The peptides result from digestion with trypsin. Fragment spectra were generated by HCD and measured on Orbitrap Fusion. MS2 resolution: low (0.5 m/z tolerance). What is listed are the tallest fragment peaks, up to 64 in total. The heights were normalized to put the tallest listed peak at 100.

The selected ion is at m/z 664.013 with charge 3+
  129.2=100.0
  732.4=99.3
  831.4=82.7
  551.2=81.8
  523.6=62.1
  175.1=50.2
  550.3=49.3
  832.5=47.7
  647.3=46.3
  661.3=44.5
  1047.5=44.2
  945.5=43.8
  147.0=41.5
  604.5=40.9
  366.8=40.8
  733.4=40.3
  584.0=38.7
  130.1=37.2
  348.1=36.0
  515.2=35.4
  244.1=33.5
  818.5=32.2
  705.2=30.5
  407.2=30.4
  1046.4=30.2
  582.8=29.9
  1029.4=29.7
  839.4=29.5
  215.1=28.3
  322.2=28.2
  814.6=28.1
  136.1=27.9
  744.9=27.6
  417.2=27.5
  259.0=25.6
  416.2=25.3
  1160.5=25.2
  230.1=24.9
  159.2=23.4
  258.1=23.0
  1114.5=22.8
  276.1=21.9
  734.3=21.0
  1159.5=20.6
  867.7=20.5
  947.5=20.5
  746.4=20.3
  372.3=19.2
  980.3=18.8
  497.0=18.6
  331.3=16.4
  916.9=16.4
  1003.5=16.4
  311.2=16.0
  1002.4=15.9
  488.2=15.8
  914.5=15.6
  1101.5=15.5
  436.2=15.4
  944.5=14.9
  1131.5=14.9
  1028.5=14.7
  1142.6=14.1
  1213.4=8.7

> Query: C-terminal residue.
Lysine, symbol K.

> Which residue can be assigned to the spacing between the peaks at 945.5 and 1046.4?
The gap is 100.9, which matches threonine (T), residue mass 101.0.

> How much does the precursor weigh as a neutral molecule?
Taking the proton mass 1.00728 off the m/z and then multiplying by 3 gives 1989.017 Da.

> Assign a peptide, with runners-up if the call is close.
{"KQVNNMDDTIVALNMRK": "high"}

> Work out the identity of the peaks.
b2²⁺: 129.2
y1: 147.0
y5²⁺: 331.3
y6²⁺: 366.8
y3-H2O or y7²⁺: 416.2
y3-NH3: 417.2
y9²⁺ or b9²⁺: 523.6
y5: 661.3
y6: 732.4
y6 M+1: 733.4
y7: 831.4
y7 M+1: 832.5
y15²⁺: 867.7
y8: 944.5
b8: 945.5
b9: 1046.4
y10-H2O: 1142.6
b10: 1159.5
y10: 1160.5

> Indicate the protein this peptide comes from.
Nuclear pore complex protein Nup98-Nup96 (nup98l.L, A0A8J1MAR3), residues 668 to 684; number of other genes with the same peptide: 1.

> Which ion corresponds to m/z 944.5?
m/z 944.5 is due to y8, that is, the last 8 residues (IVALNMRK), charge 1+.

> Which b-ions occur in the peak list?
b2, b8, b9 and b10.